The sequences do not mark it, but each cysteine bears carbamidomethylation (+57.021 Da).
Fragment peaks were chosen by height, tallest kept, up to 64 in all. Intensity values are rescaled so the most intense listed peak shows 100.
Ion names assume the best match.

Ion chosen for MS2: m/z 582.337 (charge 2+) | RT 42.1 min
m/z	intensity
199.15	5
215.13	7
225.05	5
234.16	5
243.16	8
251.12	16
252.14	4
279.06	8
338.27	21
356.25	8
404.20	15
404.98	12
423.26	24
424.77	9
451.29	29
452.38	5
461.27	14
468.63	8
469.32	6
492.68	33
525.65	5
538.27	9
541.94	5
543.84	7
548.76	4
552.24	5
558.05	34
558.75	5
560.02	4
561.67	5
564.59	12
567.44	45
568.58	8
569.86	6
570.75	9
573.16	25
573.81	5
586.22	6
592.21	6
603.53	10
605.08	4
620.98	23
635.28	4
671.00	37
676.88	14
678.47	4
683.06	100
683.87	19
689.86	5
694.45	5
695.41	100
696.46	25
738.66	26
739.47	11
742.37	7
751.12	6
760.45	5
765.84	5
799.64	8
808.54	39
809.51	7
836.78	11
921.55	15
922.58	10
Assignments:
  234.16 y(2) +SK
  404.20 y(4) +GL
  567.44 y(5) +Y
  695.41 y(6) +Q
  808.54 y(7) +I
  921.55 y(8) +L
  461.27 y(8)^2
  243.16 b(2) +EL
  356.25 b(3) +L
  469.32 b(4) +I
  760.45 b(6) +QY
  678.47 y(6)-NH3
  225.05 b(2)-H2O
  338.27 b(3)-H2O
  451.29 b(4)-H2O
  742.37 b(6)-H2O
  215.13 a(2)
  452.38 b(4)-H2O 13C
  568.58 y(5) 13C
  696.46 y(6) 13C
  809.51 y(7) 13C
  922.58 y(8) 13C
Best hit: ELLIQYGLSK, 99%
Intensity explained: 41% | Bonds covered: 6 of 9 | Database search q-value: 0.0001 | Protein's organism: Trypanosoma brucei | Measured neutral mass: 1162.659 Da

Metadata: Taxon: Trypanosoma brucei brucei TREU927. The sample: strain: TREU927; material: affinity-purified mitoribosomal small subunit assembly intermediate. Digestion enzyme: trypsin. Data acquired on LTQ Orbitrap Elite. Expect fragment mass errors of up to 0.5 m/z.